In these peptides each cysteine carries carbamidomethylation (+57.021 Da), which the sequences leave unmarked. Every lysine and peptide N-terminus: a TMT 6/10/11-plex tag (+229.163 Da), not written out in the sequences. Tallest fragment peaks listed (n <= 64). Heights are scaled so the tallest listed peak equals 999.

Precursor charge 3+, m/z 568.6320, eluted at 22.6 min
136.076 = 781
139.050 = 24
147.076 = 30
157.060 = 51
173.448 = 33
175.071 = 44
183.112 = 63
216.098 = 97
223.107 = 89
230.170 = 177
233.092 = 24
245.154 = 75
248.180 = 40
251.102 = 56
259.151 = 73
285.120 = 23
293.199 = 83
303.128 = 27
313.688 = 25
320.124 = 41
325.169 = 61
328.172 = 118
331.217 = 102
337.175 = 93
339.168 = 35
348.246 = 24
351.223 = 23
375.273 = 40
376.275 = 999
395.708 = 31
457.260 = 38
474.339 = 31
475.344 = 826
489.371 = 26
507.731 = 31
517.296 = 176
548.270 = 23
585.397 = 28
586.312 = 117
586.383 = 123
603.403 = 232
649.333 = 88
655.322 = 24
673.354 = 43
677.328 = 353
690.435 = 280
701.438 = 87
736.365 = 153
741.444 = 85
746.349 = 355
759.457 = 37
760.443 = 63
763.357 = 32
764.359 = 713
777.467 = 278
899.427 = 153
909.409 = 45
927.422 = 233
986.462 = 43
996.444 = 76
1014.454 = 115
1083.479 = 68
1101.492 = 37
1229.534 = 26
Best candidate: TWCSYSSQVK [99%]
Monoisotopic mass: 1702.8754 Da | Error: -0.7 ppm | Intensity explained: 81% | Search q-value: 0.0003 | Order taken from the database: none
Annotated peaks:
Y immonium	136.076
int SS-28	147.076
int SS-18	157.060
int SS	175.071
int SQ	216.098
int SY-28	223.107
intact tag	230.170
int SY-18	233.092
int SY	251.102
int SSQ-18	285.120
int SSQ	303.128
b1	331.217
y1	376.275
y2	475.344
b2	517.296
y3	603.403
a3	649.333
b3	677.328
y4	690.435
a4	736.365
b4-18	746.349
y5-18	759.457
y5-17	760.443
b4	764.359
y5	777.467
a5	899.427
b5-18	909.409
b5	927.422
a6	986.462
b6-18	996.444
b6	1014.454
b7-18	1083.479
b7	1101.492
b8	1229.534

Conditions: Sample species: Arabidopsis thaliana. Experimental condition: material: seedling. Digestion of the proteins employed trypsin. Fragment spectra were generated by HCD and measured on Q Exactive.